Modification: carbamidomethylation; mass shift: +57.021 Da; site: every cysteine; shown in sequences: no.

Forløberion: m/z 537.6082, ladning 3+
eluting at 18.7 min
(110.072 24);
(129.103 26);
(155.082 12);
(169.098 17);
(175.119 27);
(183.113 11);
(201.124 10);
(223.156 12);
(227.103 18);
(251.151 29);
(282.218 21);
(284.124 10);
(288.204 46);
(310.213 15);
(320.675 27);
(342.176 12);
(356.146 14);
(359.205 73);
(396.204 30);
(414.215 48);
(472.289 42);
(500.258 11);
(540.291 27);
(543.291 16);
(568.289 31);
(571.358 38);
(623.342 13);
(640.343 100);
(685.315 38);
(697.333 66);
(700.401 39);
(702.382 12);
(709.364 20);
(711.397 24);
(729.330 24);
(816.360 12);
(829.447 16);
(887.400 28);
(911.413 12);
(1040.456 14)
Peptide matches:
- GPAKN[Deamidated]SEPEEVIPSR: 0.90
PTMs: deamidation on N5 | Formula: C68H111N19O26 | Calculated mass: 1609.7948 Da | Precursor error: +5.0 ppm | Matched intensity: 35% | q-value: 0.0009 | Order not shown by the fragments: G1-P2, A3-E7, P13-S14
Identified fragments: y3 (359.205) | y4 (472.289) | y6 (700.401) | y5 (571.358) | b7 (685.315) | y1 (175.119) | b4-NH3²⁺ (169.098) | y7 (829.447) | internal-VIP (310.213) | b10 (1040.456) | internal-EPE (356.146) | b9 (911.413) | b2 (155.082) | y3-NH3 (342.176)

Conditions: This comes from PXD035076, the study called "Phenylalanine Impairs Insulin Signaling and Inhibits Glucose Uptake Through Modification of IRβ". Species: Homo sapiens. Recorded for this sample: strain: HepG2; material: cells; genotype: ectopic expression of FLAG-tagged insulin receptor; extract: anti-FLAG immunoprecipitation of insulin receptor, on-bead trypsin digest. The sample was digested using trypsin. The spectra come from Orbitrap Fusion Lumos, and fragmentation was by HCD.